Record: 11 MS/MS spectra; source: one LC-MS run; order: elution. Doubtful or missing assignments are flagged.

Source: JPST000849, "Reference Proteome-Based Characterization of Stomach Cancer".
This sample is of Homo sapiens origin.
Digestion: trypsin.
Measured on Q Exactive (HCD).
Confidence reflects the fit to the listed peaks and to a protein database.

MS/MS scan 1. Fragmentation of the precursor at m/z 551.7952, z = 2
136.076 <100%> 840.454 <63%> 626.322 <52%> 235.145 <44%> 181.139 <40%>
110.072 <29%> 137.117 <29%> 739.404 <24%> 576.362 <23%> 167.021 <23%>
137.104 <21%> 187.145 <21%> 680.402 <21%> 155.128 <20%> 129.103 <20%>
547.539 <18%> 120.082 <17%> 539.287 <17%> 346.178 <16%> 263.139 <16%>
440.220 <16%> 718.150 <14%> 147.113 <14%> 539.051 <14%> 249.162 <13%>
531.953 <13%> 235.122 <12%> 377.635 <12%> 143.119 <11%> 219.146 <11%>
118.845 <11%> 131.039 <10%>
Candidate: VYTLSVSGDR[+6.0201]
Assignment confidence: 99%
Peak annotations: Y immonium 136.076, y1 181.139, a2 235.145, b2 263.139, b3-H2O 346.178, y4 440.220, y5 539.287, y6 626.322, y7 739.404, y8 840.454

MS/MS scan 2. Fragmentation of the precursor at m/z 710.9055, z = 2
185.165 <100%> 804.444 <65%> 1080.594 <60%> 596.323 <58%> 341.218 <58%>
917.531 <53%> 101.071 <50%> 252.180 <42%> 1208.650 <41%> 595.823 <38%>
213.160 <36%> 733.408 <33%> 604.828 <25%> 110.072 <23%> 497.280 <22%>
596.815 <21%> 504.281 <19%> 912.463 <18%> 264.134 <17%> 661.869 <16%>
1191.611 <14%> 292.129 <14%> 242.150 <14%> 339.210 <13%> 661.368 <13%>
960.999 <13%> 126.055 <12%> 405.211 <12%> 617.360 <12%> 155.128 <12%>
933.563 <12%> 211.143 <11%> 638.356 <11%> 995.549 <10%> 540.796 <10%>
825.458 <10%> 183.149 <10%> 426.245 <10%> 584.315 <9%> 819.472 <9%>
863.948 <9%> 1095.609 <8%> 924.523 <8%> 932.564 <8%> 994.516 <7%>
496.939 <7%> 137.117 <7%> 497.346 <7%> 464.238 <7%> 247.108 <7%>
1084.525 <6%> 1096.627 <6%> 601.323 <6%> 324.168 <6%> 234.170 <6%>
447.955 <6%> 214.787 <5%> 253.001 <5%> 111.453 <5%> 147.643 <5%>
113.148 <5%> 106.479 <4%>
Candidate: VIQYLAHVASSPK[+8.0142]
Assignment confidence: 99%
Peak annotations: Q immonium 101.071, H immonium 110.072, y1-H2O 137.117, y1 155.128, a2 185.165, b2 213.160, y2-H2O 234.170, int(IQ) 242.150, y2 252.180, int(QY-CO) 264.134, int(QY) 292.129, y3 339.210, b3 341.218, int(IQY) 405.211, y4 426.245, y5 497.280, b4 504.281, y10 2+ 540.796, y11-H2O 2+ 595.823, y11-NH3 2+ 596.323, y11 2+ 604.828, b5 617.360, y12 2+ 661.368, y12 2+ iso1 661.869, y7 733.408, y8 804.444, b7 825.458, y9 917.531, b8 924.523, b9 995.549, y10 1080.594, y11-NH3 1191.611, y11 1208.650

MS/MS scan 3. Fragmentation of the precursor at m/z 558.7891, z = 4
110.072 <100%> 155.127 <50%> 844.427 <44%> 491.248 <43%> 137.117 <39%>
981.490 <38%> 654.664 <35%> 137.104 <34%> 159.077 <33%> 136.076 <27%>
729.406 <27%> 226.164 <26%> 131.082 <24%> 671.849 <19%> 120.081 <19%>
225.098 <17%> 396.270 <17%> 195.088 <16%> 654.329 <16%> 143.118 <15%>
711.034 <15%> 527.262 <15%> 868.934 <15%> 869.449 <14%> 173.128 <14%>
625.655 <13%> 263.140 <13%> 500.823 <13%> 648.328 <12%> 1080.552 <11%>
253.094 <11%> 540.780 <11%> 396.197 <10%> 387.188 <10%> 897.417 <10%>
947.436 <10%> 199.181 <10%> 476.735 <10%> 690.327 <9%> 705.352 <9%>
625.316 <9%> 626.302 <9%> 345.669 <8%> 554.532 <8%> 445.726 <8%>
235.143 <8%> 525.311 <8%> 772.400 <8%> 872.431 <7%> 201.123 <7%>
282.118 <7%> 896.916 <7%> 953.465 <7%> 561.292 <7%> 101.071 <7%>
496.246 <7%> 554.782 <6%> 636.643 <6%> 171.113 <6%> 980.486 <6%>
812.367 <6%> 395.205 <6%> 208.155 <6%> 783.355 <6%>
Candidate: TGISHGHTVYVVHDGFEGLAK[+8.0142]
Assignment confidence: 99%
Peak annotations: H immonium 110.072, F immonium 120.081, a2 131.082, Y immonium 136.076, y1-H2O 137.117, int(GI-CO) 143.118, y1 155.127, b2 159.077, int(GI) 171.113, int(IS-CO) 173.128, int(HG) 195.088, int(IS) 201.123, y2-H2O 208.155, int(SH) 225.098, y2 226.164, int(VY-CO) 235.143, int(HD) 253.094, int(VY) 263.140, int(SHG) 282.118, b7 2+ 345.669, b8-H2O 2+ 387.188, int(GISH) 395.205, b8 2+ 396.197, y4 396.270, b9 2+ 445.726, y9 2+ 491.248, b5 496.246, y5 525.311, b10 2+ 527.262, y10 2+ 540.780, precursor-NH3 4+ 554.532, precursor-NH3 4+ iso1 554.782, y17 3+ 625.316, y17 3+ iso1 625.655, y18 3+ 654.329, y18 3+ iso1 654.664, y12 2+ 671.849, b7 690.327, y20 3+ 711.034, y7 729.406, y8 844.427, y16 2+ 868.934, b9-H2O 872.431, b18 2+ 947.436, y9 981.490, y10 1080.552

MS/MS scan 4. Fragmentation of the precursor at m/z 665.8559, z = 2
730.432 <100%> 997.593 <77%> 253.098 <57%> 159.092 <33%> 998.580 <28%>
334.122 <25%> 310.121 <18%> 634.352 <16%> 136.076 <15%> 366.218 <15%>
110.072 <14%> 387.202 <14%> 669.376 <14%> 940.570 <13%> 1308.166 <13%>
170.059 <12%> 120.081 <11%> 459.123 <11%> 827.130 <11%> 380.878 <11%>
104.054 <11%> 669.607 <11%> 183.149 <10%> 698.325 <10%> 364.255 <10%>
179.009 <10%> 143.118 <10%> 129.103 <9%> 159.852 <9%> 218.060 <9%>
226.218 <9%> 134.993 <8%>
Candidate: WM[+15.9949]GPIPPAVNAR[+6.0201]
Assignment confidence: 85%
Competing matches: something else [15%]
Peak annotations: M immonium 104.054, W immonium 159.092, b2 334.122, y3 366.218, b6 698.325, y7 730.432, y9 940.570, y10 997.593

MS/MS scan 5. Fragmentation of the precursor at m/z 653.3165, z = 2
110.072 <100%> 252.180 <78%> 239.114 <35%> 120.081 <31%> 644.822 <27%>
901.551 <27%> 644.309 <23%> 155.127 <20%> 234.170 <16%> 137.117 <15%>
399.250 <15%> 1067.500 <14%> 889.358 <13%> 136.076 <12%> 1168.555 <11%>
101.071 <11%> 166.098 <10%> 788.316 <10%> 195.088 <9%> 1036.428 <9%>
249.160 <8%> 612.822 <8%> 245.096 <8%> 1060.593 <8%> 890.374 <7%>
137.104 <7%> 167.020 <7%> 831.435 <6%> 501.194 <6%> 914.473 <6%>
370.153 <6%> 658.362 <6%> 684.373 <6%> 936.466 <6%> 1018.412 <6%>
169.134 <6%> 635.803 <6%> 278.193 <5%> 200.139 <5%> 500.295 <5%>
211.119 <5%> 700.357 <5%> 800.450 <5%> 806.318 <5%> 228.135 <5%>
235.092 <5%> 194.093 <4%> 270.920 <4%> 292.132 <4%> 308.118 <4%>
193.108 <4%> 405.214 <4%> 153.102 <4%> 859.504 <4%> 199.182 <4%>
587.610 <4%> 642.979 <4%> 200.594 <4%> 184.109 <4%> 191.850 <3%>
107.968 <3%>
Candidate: HTMMFSATFPK[+8.0142]
Assignment confidence: 99%
Peak annotations: H immonium 110.072, F immonium 120.081, y1-H2O 137.117, y1 155.127, a2 211.119, y2-H2O 234.170, b2 239.114, y2 252.180, b3 370.153, y3 399.250, y4 500.295, b4 501.194, precursor-H2O 2+ 644.309, y6 658.362, b7-H2O 788.316, b7 806.318, b8-H2O 889.358, y8 936.466, b9-H2O 1036.428, y9 1067.500, y10 1168.555

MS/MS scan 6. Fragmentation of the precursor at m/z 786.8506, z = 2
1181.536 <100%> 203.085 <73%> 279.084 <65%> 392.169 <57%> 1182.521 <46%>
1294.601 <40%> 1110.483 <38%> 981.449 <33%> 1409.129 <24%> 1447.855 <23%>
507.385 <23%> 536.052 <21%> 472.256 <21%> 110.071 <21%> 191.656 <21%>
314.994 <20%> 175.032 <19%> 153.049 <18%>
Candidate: MM[+15.9949]IAEAYQSMYGR[+6.0201]
Assignment confidence: 45%
Competing matches: M[+15.9949]MIAEAYQSMYGR[+6.0201] [35%]; something else [20%]
The fragments leave the site open.
Peak annotations under the best match: b2 279.084, b3 392.169, y8 981.449, y9 1110.483, y10 1181.536, y11 1294.601

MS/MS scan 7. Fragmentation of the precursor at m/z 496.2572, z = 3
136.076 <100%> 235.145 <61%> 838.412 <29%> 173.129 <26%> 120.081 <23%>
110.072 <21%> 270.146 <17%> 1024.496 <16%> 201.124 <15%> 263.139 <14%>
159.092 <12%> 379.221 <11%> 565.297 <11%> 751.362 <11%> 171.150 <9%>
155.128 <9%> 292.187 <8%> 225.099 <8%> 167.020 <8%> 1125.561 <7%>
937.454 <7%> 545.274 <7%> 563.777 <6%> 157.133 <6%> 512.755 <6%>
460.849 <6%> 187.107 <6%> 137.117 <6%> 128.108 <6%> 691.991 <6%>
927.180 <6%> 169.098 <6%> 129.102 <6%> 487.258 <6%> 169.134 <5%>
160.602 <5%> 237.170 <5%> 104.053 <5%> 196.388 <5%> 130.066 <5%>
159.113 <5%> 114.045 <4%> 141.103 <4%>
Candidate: YVVTSVSWWSHK[+8.0142]
Assignment confidence: 99%
Peak annotations: H immonium 110.072, Y immonium 136.076, y1-H2O 137.117, y1 155.128, W immonium 159.092, int(SV-CO) 159.113, int(SV-H2O) 169.098, int(VT-CO) 173.129, int(SV) 187.107, int(VT) 201.124, int(SH) 225.099, a2 235.145, b2 263.139, y2 292.187, y3 379.221, y8 2+ 512.755, y4 565.297, y6 838.412, y8 1024.496, y9 1125.561

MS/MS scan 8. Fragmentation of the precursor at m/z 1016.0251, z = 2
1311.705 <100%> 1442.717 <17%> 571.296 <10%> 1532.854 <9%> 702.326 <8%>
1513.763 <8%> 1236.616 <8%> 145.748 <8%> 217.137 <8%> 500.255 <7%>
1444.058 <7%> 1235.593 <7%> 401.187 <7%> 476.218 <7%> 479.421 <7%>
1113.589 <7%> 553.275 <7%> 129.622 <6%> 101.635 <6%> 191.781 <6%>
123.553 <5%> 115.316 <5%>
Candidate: MLTATAMPTVATSVQSPYR[+6.0201]
Assignment confidence: 60%
Competing matches: something else [40%]
Peak annotations: a2 217.137, int(TAMP) 401.187, b5-H2O 500.255, b6-H2O 571.296, b7-H2O 702.326, y10 1113.589, y12 1311.705, y13 1442.717, y14 1513.763

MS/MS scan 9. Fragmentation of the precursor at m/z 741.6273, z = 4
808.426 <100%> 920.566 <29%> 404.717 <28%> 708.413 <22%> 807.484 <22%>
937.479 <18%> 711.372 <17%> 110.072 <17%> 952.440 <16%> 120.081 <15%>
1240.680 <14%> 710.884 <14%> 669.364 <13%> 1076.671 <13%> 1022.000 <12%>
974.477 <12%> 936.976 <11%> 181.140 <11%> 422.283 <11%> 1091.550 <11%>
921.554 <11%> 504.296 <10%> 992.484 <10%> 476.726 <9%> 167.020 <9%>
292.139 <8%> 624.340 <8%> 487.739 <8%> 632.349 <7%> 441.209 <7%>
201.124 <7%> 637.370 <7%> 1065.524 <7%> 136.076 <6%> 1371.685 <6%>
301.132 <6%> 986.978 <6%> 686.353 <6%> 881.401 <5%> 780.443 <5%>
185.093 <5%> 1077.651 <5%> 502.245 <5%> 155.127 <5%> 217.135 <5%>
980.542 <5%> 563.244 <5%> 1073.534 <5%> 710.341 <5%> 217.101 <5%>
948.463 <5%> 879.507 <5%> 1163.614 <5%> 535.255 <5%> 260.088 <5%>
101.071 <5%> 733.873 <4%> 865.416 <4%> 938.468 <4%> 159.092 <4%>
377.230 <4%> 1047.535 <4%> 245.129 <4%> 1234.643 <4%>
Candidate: GPHLVQSDGTVPFWAHAGNAIPSSDQIR[+6.0201]
Assignment confidence: 99%
Peak annotations: Q immonium 101.071, H immonium 110.072, F immonium 120.081, W immonium 159.092, y1 181.140, int(PS) 185.093, int(TV) 201.124, int(PF-CO) 217.135, int(PF) 245.129, int(SDG) 260.088, b3 292.139, y7 2+ 404.717, y3 422.283, b10-H2O 2+ 487.739, int(PFWA) 502.245, b5 504.296, y5 624.340, b6 632.349, y13 2+ 686.353, int(PFWAHA) 710.341, y6 711.372, y7 808.426, b16 2+ 865.416, y17 2+ 936.976, y17 2+ iso1 937.479, b10-H2O 974.477, b10 992.484, b20 2+ 1022.000, y20 2+ 1065.524, b11-H2O 1073.534, b11 1091.550, y11 1163.614, y12 1234.643, y13 1371.685

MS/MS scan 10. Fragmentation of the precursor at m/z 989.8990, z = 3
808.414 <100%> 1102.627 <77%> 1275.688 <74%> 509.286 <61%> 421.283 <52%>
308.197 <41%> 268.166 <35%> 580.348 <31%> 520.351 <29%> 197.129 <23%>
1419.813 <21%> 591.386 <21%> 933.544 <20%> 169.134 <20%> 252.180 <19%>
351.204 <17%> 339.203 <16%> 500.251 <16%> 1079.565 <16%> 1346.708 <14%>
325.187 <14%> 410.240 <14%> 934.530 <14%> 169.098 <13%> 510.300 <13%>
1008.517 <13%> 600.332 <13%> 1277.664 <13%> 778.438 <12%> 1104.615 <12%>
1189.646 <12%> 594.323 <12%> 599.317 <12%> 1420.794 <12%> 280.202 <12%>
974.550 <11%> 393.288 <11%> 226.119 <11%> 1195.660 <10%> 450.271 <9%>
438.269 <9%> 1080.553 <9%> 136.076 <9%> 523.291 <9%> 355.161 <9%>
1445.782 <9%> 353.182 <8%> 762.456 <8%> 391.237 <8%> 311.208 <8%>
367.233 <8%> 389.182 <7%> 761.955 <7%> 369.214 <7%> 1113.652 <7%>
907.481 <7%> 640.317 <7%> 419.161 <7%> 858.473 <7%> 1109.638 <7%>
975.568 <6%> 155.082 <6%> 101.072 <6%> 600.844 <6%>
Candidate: APAVAVAPTPVQPPIIVAPVATVPAMPQEK[+8.0142]
Assignment confidence: 98%
Peak annotations: Q immonium 101.072, b2 169.098, int(PV-CO) 169.134, int(PV) 197.129, int(QP) 226.119, int(PAV) 268.166, int(PPI) 308.197, a4 311.208, int(PVQ) 325.187, b4 339.203, int(PQE) 355.161, int(VAPV) 367.233, int(VAPT) 369.214, b5 410.240, int(PPII) 421.283, int(PAVAV) 438.269, y4 509.286, int(PPIIV) 520.351, int(PTPVQ) 523.291, b7 580.348, int(PPIIVA) 591.386, y5 640.317, b9 778.438, y7 808.414, y8 907.481, y18 2+ 933.544, b11 974.550, y9 1008.517, y10 1079.565, b12 1102.627, y12 1275.688, y13 1346.708, y14 1445.782

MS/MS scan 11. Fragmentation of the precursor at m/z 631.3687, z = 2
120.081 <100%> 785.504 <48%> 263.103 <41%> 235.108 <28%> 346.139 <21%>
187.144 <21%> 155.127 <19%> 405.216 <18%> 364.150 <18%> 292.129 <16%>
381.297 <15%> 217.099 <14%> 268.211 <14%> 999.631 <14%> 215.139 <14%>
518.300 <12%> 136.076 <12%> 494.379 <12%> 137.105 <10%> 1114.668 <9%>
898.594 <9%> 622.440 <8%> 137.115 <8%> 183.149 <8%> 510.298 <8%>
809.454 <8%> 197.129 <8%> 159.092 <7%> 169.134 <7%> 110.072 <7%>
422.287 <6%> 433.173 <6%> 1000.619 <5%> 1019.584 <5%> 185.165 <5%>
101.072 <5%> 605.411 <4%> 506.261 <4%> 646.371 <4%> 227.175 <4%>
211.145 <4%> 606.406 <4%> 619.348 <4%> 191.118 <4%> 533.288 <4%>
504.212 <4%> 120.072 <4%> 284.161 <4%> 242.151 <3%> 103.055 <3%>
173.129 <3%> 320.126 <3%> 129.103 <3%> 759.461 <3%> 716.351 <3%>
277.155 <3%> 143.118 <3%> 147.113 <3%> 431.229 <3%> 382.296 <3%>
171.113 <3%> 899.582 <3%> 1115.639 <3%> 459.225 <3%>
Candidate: FDTIYQILLK[+8.0142]
Assignment confidence: 99%
Peak annotations: Q immonium 101.072, F immonium 120.081, Y immonium 136.076, y1-H2O 137.115, y1 155.127, int(TI-CO) 187.144, int(TI-H2O) 197.129, int(TI) 215.139, int(IL) 227.175, a2 235.108, int(QI) 242.151, b2 263.103, y2 268.211, int(IY) 277.155, int(YQ) 292.129, b3-H2O 346.139, b3 364.150, y3 381.297, int(IYQ) 405.216, b4-H2O 459.225, y4 494.379, int(TIYQ) 506.261, int(IYQI) 518.300, y5-NH3 605.411, y5 622.440, y6 785.504, y7 898.594, y8 999.631, y9 1114.668